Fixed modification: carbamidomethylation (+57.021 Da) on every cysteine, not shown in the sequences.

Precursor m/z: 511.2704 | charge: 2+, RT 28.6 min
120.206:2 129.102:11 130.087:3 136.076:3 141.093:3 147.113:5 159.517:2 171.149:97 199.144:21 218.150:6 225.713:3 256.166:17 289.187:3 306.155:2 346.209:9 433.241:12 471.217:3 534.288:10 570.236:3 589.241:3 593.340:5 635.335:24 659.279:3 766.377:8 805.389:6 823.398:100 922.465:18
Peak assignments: 823.398 is y9, 171.149 is a2, 635.335 is y7, 199.144 is b2, 922.465 is y10, 256.166 is b3, 433.241 is y5, 129.102 is y1-H2O, 534.288 is y6, 346.209 is y4, 766.377 is y8, 805.389 is y9-H2O, 218.150 is y2, 147.113 is y1, 289.187 is y3, 130.087 is y1-NH3
Proposed peptide: VVGMTTSGAAK - 99%
Elemental formula: C42H76N12O15S
Monoisotopic mass: 1020.5274 Da
Precursor mass error: -1.1 ppm
Share of listed intensity explained: 91%
Bond coverage: 10 of 10
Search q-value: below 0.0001
Residues whose order the peaks leave open: none

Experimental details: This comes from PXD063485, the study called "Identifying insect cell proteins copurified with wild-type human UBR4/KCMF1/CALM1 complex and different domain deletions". Sample origin: Trichoplusia ni. Human UBR4/KCMF1/CALM1 E4 ubiquitin ligase complexes (wild type and deletions of the KCMF1 ZZ-DZB domain, the UBR4 BS2 domain or the UBR4 UBL domain) were purified from insect cells. LC-MS identified insect proteins that copurify with the complexes, looking for proteins lost on domain deletion. Digests with three proteases were used to map the native N-termini of the copurified proteins. Each run is a combined search result covering several complex variants. Cleavage enzyme: trypsin. The instrument in this experiment was Orbitrap Exploris 480; ions were fragmented by HCD.